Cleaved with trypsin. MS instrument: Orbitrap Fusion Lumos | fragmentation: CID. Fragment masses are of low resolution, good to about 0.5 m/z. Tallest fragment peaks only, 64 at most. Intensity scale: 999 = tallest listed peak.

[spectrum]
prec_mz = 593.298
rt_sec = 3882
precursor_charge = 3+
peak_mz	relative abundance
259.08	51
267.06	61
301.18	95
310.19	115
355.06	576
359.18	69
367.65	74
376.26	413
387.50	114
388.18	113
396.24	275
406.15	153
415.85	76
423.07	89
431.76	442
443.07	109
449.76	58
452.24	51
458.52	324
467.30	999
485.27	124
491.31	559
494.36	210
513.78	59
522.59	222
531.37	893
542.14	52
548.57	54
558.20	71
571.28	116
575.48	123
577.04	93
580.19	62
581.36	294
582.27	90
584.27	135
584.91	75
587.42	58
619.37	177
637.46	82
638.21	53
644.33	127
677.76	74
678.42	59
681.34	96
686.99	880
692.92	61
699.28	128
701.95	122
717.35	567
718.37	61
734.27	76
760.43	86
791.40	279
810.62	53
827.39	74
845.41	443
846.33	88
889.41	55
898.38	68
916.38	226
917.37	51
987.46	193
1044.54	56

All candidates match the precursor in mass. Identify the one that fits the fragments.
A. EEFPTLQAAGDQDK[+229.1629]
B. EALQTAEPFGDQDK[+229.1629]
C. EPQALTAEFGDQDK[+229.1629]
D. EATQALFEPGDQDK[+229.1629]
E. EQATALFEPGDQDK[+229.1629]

Candidate A.

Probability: 0.99
Peak annotations: 259.08 [b2], 310.19 [y3^2], 367.65 [y4^2], 376.26 [y1], 388.18 [b3-H2O], 396.24 [y5^2], 406.15 [b3], 431.76 [y6^2], 449.76 [b8-H2O^2], 458.52 [b8^2 or y7-H2O^2], 467.30 [y7^2], 485.27 [b9-H2O^2 or b4-H2O], 491.31 [y2], 494.36 [b9^2], 513.78 [b10-H2O^2], 531.37 [y8^2], 571.28 [b11-H2O^2], 580.19 [b11^2], 619.37 [y3], 644.33 [b12^2], 686.99 [y11^2], 692.92 [b13-H2O^2], 699.28 [b6-H2O], 701.95 [b13^2], 717.35 [b6], 718.37 [b6 isotope], 734.27 [y4], 760.43 [y12^2], 791.40 [y5], 827.39 [b7-H2O], 845.41 [b7], 846.33 [b7 isotope], 898.38 [b8-H2O], 916.38 [b8], 917.37 [b8 isotope], 987.46 [b9]